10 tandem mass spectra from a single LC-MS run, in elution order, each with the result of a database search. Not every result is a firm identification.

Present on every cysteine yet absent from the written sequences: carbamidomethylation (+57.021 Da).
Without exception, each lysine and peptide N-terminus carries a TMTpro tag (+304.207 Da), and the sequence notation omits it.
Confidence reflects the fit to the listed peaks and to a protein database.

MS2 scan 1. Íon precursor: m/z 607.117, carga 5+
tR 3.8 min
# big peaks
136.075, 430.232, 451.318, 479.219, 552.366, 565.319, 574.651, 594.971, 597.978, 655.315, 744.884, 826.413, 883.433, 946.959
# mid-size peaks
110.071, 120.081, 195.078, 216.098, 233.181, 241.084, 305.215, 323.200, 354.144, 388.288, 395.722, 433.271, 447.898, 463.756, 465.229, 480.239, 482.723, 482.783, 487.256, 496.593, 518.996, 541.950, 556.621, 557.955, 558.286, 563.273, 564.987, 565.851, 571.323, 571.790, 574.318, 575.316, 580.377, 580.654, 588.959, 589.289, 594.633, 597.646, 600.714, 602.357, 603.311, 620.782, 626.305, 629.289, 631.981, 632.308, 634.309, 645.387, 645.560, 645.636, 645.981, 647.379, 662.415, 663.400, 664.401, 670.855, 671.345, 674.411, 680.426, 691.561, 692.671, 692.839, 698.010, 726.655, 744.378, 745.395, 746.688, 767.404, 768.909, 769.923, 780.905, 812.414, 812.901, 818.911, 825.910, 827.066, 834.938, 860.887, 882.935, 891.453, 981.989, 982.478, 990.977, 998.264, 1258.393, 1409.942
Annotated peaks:
110.071 → Imm-H
120.081 → Imm-F
136.075 → Imm-Y
305.215 → cleaved tag
433.271 → b_1
451.318 → y_1
463.756 → b_5++
496.593 → b_9+++
552.366 → y_2
588.959 → b_11+++
589.289 → b_11+++ iso1
603.311 → precursor-NH3^5
662.415 → y_3-H2O
663.400 → y_3-NH3
664.401 → y_3-NH3 iso1
670.855 → b_8++
674.411 → b_3
680.426 → y_3
744.378 → b_9++
744.884 → b_9++ iso1
825.910 → b_10++
826.413 → b_10++ iso1
882.935 → b_11++
883.433 → b_11++ iso1
946.959 → b_12++
Match: QLQHDREEFYNQSQELQTK with an M+2 precursor (99%)
Theoretical neutral mass: 3028.5500 Da
Bond coverage: 11 of 18
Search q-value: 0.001

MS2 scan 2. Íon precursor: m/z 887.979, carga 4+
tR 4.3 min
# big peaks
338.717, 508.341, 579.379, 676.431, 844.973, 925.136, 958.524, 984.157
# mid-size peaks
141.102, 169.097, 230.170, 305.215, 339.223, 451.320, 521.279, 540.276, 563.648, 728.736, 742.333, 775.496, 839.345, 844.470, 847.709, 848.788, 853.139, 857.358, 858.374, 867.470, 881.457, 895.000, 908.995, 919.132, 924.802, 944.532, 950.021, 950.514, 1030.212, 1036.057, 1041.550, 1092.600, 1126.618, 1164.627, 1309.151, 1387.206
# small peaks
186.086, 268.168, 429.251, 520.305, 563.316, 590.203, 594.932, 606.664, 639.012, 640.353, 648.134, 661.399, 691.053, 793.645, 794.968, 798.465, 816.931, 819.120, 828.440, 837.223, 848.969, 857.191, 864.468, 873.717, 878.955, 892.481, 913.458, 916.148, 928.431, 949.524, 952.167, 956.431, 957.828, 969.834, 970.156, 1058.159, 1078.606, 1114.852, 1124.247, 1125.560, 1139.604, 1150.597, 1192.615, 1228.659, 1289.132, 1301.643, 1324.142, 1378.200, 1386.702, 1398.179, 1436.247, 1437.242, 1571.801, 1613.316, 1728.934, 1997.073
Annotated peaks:
141.102 → PA-CO internal
169.097 → PA internal
186.086 → GQ internal
268.168 → PGL internal
305.215 → cleaved tag
338.717 → y_4++
451.320 → y_1
508.341 → y_2
521.279 → b_6++
540.276 → PGLSGQ internal
563.316 → b_9+++
563.648 → b_9+++ iso1
579.379 → y_3
661.399 → b_3
676.431 → y_4
775.496 → y_5
798.465 → b_4
819.120 → b_17+++
844.470 → b_9++
844.973 → b_9++ iso1
908.995 → b_10++
924.802 → b_20+++
925.136 → b_20+++ iso1
949.524 → b_11-H2O++
950.021 → b_11-NH3++
950.514 → b_11-NH3++ iso1
957.828 → b_21+++
958.524 → b_11++
1041.550 → b_6
1092.600 → y_8
1126.618 → b_15-H2O++
1378.200 → b_20-NH3++
1386.702 → b_20++
1387.206 → b_20++ iso1
1436.247 → b_21++
Match: RAEHQDKVDEVPGLSGQSDDVPAGK with an M+2 precursor (99%)
Theoretical neutral mass: 3545.8896 Da
Bond coverage: 12 of 24
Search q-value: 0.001

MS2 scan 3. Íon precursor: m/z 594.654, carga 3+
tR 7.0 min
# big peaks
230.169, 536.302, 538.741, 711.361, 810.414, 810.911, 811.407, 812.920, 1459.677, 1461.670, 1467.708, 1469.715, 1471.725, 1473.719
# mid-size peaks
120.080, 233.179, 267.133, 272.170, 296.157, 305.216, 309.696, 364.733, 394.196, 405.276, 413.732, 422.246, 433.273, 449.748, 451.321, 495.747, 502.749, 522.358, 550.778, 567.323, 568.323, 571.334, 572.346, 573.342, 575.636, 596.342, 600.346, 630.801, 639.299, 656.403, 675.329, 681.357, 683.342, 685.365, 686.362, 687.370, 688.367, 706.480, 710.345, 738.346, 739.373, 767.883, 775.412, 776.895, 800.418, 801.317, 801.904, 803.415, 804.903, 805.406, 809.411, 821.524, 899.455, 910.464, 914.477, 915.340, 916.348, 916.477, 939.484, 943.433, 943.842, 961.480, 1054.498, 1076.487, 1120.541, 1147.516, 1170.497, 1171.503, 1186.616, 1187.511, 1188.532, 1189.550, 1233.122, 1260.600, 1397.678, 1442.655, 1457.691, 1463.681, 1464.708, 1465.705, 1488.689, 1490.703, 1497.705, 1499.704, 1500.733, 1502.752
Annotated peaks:
305.216 → cleaved tag
405.276 → a_1
413.732 → y_5-NH3++
422.246 → y_5++
433.273 → b_1
451.321 → y_1
522.358 → y_2
536.302 → y_7++
596.342 → b_2
706.480 → y_4
711.361 → b_3
939.484 → b_5
1076.487 → b_6
1147.516 → b_7
1186.616 → y_8
1260.600 → b_8
Match: QYDIDDAIAK with a sodium ion in place of a proton (+21.982 Da); the site is not settled (90%)

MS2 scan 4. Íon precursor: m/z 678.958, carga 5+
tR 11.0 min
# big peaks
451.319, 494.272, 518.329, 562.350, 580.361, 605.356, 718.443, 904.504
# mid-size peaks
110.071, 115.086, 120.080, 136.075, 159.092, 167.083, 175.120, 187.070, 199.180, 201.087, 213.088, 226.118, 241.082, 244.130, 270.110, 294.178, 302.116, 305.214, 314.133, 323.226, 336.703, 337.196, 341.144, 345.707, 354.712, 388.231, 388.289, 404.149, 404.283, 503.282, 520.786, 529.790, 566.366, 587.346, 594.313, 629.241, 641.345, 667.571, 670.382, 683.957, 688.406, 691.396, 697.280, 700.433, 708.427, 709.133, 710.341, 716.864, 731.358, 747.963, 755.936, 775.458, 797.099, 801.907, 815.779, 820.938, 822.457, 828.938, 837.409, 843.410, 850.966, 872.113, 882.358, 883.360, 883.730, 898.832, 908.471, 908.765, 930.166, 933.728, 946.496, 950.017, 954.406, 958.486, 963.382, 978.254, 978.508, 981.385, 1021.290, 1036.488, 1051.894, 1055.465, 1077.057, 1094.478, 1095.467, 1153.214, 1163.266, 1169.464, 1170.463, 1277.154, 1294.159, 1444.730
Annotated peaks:
110.071 → Imm-H
305.214 → cleaved tag
314.133 → PES internal
345.707 → y_3-H2O++
354.712 → y_3++
404.283 → b_1
451.319 → y_1
518.329 → b_2
562.350 → y_2-H2O
580.361 → y_2
587.346 → b_3-H2O
605.356 → b_3
629.241 → PESAED internal
691.396 → y_3-NH3
700.433 → b_4-H2O
708.427 → y_3
716.864 → y_10-NH3++
718.443 → b_4
775.458 → b_5
837.409 → y_12++
904.504 → b_6
958.486 → y_14++
Match: VNSLGETAERLIQ[+0.9840]SHPESAEDLQEK with an M+1 precursor (85%)
Theoretical neutral mass: 3388.7607 Da
Bond coverage: 11 of 24

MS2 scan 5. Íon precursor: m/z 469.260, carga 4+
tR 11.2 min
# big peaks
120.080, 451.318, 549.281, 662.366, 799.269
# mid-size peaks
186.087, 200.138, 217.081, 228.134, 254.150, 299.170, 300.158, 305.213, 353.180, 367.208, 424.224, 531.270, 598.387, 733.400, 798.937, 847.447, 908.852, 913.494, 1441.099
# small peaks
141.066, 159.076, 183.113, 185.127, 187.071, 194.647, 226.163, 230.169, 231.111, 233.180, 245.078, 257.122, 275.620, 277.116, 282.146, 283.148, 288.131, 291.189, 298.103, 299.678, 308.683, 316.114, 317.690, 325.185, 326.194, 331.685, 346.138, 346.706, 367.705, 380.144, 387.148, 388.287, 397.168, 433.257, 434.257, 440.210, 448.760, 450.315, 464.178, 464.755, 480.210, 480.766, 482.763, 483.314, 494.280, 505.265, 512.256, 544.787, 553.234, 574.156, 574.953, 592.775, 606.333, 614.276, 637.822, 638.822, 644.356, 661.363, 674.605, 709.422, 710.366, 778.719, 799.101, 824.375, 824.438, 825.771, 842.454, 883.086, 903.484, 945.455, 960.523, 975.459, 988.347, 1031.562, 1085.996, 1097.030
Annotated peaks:
120.080 → Imm-F
159.076 → AD-CO internal
185.127 → IA internal
186.087 → AN internal
187.071 → AD internal
200.138 → NL-CO internal
217.081 → DE-CO internal
226.163 → y_1++
228.134 → NL internal
245.078 → DE internal
277.116 → EF internal
298.103 → ADE-H2O internal
299.170 → IAN internal
305.213 → cleaved tag
316.114 → ADE internal
434.257 → b_1
451.318 → y_1
464.755 → precursor-NH3++++
531.270 → b_2-H2O
549.281 → b_2
598.387 → y_2
606.333 → y_8++
644.356 → b_3-H2O
662.366 → b_3
709.422 → y_3-H2O
733.400 → b_4
824.438 → y_4-H2O
842.454 → y_4
847.447 → b_5
913.494 → y_5
960.523 → b_6
1031.562 → b_7
Match: EDIANLADEFK with an M+1 precursor (99%)
Theoretical neutral mass: 1872.0126 Da
Bond coverage: 9 of 10
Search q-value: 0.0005

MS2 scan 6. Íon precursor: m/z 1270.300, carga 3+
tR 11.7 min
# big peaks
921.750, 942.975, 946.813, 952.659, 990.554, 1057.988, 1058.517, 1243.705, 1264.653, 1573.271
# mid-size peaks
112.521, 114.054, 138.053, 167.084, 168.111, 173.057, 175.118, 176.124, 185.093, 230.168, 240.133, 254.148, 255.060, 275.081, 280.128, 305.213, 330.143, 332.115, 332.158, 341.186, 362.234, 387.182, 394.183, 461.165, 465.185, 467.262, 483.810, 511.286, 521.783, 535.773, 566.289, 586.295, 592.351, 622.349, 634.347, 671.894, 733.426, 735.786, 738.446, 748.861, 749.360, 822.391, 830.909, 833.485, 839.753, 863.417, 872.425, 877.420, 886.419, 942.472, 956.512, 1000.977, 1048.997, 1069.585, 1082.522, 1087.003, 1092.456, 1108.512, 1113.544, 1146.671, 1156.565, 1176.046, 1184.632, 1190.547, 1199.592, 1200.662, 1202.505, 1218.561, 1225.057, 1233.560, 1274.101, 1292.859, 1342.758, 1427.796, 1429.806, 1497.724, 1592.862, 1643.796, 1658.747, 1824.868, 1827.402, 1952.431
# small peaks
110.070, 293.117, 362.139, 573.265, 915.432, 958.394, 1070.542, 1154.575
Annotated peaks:
175.118 → y_1
254.148 → VPG internal
305.213 → cleaved tag
511.286 → PGVGTV internal
535.773 → b_6++
573.265 → PAEFQ internal
622.349 → y_13++
634.347 → y_6
671.894 → y_14++
733.426 → y_7
748.861 → b_10++
749.360 → b_10++ iso1
822.391 → b_11++
877.420 → b_12-H2O++
886.419 → b_12++
942.975 → b_13++
990.554 → y_10
1048.997 → b_15-H2O++
1057.988 → b_15++
1070.542 → b_6
1108.512 → b_16++
1199.592 → b_7
1225.057 → b_18-NH3++
1233.560 → b_18++
1243.705 → y_13
1274.101 → b_19-H2O++
1342.758 → y_14
1429.806 → y_15
1592.862 → y_16
1643.796 → b_11
Match: TSYREEEPAEFQIDDTYSVPGVGTVVSGTTLR with an M+1 precursor (90%)
Theoretical neutral mass: 3806.8811 Da
Bond coverage: 15 of 31
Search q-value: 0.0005

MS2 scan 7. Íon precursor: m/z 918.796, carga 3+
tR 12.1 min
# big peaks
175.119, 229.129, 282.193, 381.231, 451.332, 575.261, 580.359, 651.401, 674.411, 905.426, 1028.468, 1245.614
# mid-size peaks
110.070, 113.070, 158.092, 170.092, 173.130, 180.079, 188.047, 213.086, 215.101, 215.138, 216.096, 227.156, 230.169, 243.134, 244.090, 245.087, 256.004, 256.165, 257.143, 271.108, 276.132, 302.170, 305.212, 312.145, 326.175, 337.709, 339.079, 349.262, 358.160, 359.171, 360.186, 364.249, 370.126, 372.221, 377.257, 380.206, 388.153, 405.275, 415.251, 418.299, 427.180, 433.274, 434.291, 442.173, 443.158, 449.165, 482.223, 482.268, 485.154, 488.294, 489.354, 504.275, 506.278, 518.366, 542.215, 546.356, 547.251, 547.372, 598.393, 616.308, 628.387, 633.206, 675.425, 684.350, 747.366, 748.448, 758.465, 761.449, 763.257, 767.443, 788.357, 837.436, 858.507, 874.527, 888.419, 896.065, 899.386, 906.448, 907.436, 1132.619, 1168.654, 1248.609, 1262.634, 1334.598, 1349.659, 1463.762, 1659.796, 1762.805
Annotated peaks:
158.092 → y_1-NH3
175.119 → y_1
305.212 → cleaved tag
405.275 → a_1
433.274 → b_1
504.275 → y_4
518.366 → a_2
546.356 → b_2
674.411 → b_3
761.449 → b_4
874.527 → b_5
888.419 → y_8-H2O
1245.614 → y_11-NH3
1262.634 → y_11
1762.805 → y_15-NH3
Match: QLQSLTCDLESLRGTN[+0.9840]ESLER (50%) or QLQSLTCDLESLRGTNESLER with an M+1 precursor (30%)

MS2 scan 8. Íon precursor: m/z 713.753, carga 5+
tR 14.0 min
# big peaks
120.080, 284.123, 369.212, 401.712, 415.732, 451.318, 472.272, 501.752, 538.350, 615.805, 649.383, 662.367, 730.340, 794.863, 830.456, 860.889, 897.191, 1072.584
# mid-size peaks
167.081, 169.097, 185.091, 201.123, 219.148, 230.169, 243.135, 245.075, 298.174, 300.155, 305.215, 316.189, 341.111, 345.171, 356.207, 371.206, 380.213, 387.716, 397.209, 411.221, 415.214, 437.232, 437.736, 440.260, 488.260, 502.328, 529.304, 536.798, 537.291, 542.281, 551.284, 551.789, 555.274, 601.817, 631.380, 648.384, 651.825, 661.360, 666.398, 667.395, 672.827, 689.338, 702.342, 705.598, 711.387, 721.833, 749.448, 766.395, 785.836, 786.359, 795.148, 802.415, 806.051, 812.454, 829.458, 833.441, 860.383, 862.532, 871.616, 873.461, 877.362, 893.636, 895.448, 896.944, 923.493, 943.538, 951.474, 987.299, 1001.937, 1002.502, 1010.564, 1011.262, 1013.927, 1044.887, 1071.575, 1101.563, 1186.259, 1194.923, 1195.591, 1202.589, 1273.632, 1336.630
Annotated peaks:
120.080 → Imm-F
167.081 → PS-H2O internal
169.097 → PA internal
185.091 → PS internal
201.123 → SL internal
245.075 → DE internal
284.123 → PAD internal
298.174 → LPS internal
300.155 → AEV internal
305.215 → cleaved tag
316.189 → y_3-H2O++
345.171 → b_3++
369.212 → PSLA internal
397.209 → PADL internal
401.712 → b_4++
437.232 → b_5++
451.318 → y_1
501.752 → b_6++
529.304 → b_2
538.350 → y_2
542.281 → b_7-H2O++
551.284 → b_7++
555.274 → PSLAAD internal
615.805 → b_8++
631.380 → y_3-H2O
649.383 → y_3
672.827 → b_9++
689.338 → b_3
721.833 → b_10-NH3++
730.340 → b_10++
786.359 → b_11-NH3++
794.863 → b_11++
802.415 → b_4
830.456 → y_13-H2O++
860.383 → b_12++
860.889 → b_12++ iso1
873.461 → b_5
923.493 → y_15++
1001.937 → b_15++
1002.502 → b_6
1101.563 → b_7
Match: SHCIAEVENDEMPADLPSLAADFVE[-18.0106]SK (35%) or SHCIAEVENDEMPADLPS[-18.0106]LAADFVESK (30%) or SHCIAEVENDEMPADLPSLAAD[-18.0106]FVESK (20%)

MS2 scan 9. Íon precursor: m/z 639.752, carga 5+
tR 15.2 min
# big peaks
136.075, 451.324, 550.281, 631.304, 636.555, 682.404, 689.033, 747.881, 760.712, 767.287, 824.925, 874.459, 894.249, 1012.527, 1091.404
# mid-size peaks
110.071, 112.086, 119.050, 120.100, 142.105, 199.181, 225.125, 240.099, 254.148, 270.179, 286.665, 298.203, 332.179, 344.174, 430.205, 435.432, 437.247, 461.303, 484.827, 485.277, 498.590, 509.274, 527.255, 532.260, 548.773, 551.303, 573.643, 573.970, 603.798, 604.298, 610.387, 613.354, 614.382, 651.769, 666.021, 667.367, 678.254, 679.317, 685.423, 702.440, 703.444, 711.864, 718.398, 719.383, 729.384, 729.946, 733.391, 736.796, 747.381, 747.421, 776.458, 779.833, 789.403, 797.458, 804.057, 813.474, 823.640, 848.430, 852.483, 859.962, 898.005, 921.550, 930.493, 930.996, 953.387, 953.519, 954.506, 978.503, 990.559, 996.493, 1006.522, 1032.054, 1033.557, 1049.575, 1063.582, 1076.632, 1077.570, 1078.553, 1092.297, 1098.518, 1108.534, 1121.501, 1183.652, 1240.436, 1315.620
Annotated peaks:
110.071 → Imm-H
136.075 → Imm-Y
451.324 → y_1
498.590 → b_10+++
614.382 → y_2
667.367 → y_8++
685.423 → y_3
711.864 → b_9++
747.381 → b_10++
747.881 → b_10++ iso1
813.474 → y_4
930.493 → b_14++
930.996 → b_14++ iso1
Match: DLLVHWCHGAPGVIYMLIQAYK with an M+2 precursor (65%)

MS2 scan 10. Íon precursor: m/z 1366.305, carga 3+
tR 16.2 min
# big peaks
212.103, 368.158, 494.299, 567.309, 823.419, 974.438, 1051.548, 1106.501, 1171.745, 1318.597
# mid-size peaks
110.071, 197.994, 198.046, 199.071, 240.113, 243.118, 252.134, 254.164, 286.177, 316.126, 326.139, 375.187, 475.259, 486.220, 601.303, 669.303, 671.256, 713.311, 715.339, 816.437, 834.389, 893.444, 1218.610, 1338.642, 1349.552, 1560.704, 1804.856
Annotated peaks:
475.259 → y_4
893.444 → b_5
1106.501 → y_9
1560.704 → y_13
Match: TQCQAWEELEDQLPNFLEELPDCPCTLTQAR with an M+1 precursor (60%)

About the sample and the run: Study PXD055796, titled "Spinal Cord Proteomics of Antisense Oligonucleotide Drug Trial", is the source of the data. Sample origin: Homo sapiens. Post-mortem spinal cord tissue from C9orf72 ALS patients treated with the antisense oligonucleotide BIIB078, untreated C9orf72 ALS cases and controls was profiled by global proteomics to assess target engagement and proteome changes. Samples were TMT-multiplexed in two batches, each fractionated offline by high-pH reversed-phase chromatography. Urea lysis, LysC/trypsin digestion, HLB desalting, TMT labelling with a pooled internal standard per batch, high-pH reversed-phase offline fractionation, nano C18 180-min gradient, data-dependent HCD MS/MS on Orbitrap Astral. Recorded for this sample: run type: fraction series; material: spinal cord tissue; extract: high-pH reversed-phase peptide fraction; fraction: 60. The protein sample was treated with trypsin for digestion. The peptide ions were fragmented by HCD; the mass spectrometer was Orbitrap Astral.